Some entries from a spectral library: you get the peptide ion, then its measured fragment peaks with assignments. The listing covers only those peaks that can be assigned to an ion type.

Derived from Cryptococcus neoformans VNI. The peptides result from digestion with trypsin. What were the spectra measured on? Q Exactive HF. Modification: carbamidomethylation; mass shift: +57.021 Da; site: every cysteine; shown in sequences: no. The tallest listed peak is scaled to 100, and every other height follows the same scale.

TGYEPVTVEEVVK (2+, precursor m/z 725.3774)
70.066 ... 3% <immonium P>
72.081 ... 6% <immonium V>
74.061 ... 5% <a1+>
129.103 ... 1% <y1-H2O+>
130.086 ... 2% <y1-NH3+>
131.082 ... 2% <a2+>
136.076 ... 100% <immonium Y>
147.113 ... 8% <y1+>
159.076 ... 10% <b2+>
169.133 ... 5% <int PV-CO>
193.097 ... 5% <int GY-CO>
197.128 ... 5% <int PV>
221.091 ... 6% <int GY>
246.181 ... 5% <y2+>
265.118 ... 5% <int YE-CO>
280.165 ... 3% <int PVT-H2O>
293.113 ... 34% <int YE>
294.145 ... 2% <a3+>
298.175 ... 2% <int PVT>
304.129 ... 4% <b3-H2O+>
322.139 ... 60% <b3+>
345.249 ... 2% <y3+>
350.134 ... 6% <int GYE>
390.166 ... 2% <int YEP>
423.186 ... 23% <a4+>
433.171 ... 7% <b4-H2O+>
451.182 ... 56% <b4+>
474.293 ... 4% <y4+>
500.289 ... 11% <y9++>
548.235 ... 2% <b5+>
603.333 ... 10% <y5+>
647.304 ... 3% <b6+>
702.402 ... 3% <y6+>
803.450 ... 7% <y7+>
999.574 ... 8% <y9+>
How sure: 99%

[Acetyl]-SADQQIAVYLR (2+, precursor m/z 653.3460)
60.045 ... 5% <immonium S>
72.081 ... 38% <immonium V>
84.045 ... 7% <immonium Q-NH3>
86.097 ... 60% <immonium L/I>
88.040 ... 8% <immonium D>
101.071 ... 14% <immonium Q>
102.055 ... 7% <a1+>
130.050 ... 13% <b1+>
136.076 ... 9% <immonium Y>
159.076 ... 6% <int AD-CO>
175.119 ... 38% <y1+>
183.076 ... 27% <b2-H2O+>
187.071 ... 24% <int AD>
201.086 ... 12% <b2+>
216.098 ... 9% <int DQ-CO>
244.093 ... 23% <int DQ>
257.124 ... 16% <int QQ>
288.119 ... 5% <a3+>
288.202 ... 25% <y2+>
315.129 ... 21% <int ADQ>
316.114 ... 33% <b3+>
372.151 ... 12% <int DQQ>
426.161 ... 11% <b4-H2O+>
443.187 ... 12% <int ADQQ>
444.170 ... 16% <b4+>
451.266 ... 94% <y3+>
550.334 ... 35% <y4+>
554.218 ... 12% <b5-H2O+>
572.230 ... 36% <b5+>
621.371 ... 100% <y5+>
685.314 ... 17% <b6+>
734.453 ... 33% <y6+>
756.352 ... 8% <b7+>
862.513 ... 9% <y7+>
How sure: 99%

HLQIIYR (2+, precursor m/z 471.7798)
84.045 ... 3% <immonium Q-NH3>
86.097 ... 100% <immonium L/I>
101.072 ... 4% <immonium Q>
110.072 ... 47% <immonium H>
136.076 ... 5% <immonium Y>
175.119 ... 7% <y1+>
223.156 ... 24% <a2+>
251.151 ... 28% <b2+>
355.234 ... 3% <int LQI>
361.200 ... 5% <b3-H2O+>
451.267 ... 3% <y3+>
692.408 ... 23% <y5+>
805.492 ... 7% <y6+>
How sure: 90%

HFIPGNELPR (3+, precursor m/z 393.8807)
70.066 ... 100% <immonium P>
84.045 ... 9% <immonium E-H2O>
86.097 ... 68% <immonium L/I>
87.056 ... 19% <immonium N>
102.055 ... 20% <immonium E>
110.072 ... 11% <immonium H>
120.081 ... 13% <immonium F>
136.590 ... 3% <y2++>
175.119 ... 27% <y1+>
183.149 ... 5% <int IP-CO>
211.144 ... 3% <int IP>
255.145 ... 6% <y2-NH3+>
269.125 ... 4% <int PGN>
272.172 ... 97% <y2+>
285.134 ... 25% <b2+>
380.208 ... 24% <b3-H2O+>
385.255 ... 26% <y3+>
398.169 ... 4% <int PGNE>
398.219 ... 58% <b3+>
496.287 ... 3% <y4-H2O+>
514.299 ... 14% <y4+>
552.293 ... 10% <b5+>
628.341 ... 5% <y5+>
666.337 ... 5% <b6+>
How sure: 99%

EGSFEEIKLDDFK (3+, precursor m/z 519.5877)
60.045 ... 23% <immonium S>
84.045 ... 17% <immonium E-H2O>
84.081 ... 10% <immonium K-NH3>
86.097 ... 29% <immonium L/I>
102.055 ... 13% <a1+>
120.081 ... 100% <immonium F>
129.102 ... 37% <y1-H2O+>
130.086 ... 4% <y1-NH3+>
145.061 ... 2% <int GS>
147.113 ... 18% <y1+>
169.061 ... 26% <b2-H2O+>
187.071 ... 4% <b2+>
207.113 ... 29% <int SF-CO>
235.107 ... 8% <int SF>
249.123 ... 2% <int FE-CO>
256.092 ... 10% <b3-H2O+>
259.092 ... 10% <int EE>
276.170 ... 5% <y2-H2O+>
277.118 ... 10% <int FE>
277.154 ... 2% <y2-NH3+>
294.181 ... 80% <y2+>
364.149 ... 3% <int SFE>
383.209 ... 5% <y6++>
403.160 ... 8% <b4-H2O+>
406.158 ... 2% <int FEE>
409.207 ... 7% <y3+>
439.753 ... 5% <y7++>
472.240 ... 9% <int KLDD>
495.267 ... 10% <y8-H2O++>
504.271 ... 7% <y8++>
524.235 ... 8% <y4+>
532.203 ... 4% <b5-H2O+>
559.789 ... 13% <y9-H2O++>
568.795 ... 25% <y9++>
637.319 ... 12% <y5+>
642.330 ... 9% <y10++>
685.843 ... 3% <y11++>
714.358 ... 5% <y12++>
765.415 ... 3% <y6+>
How sure: 99%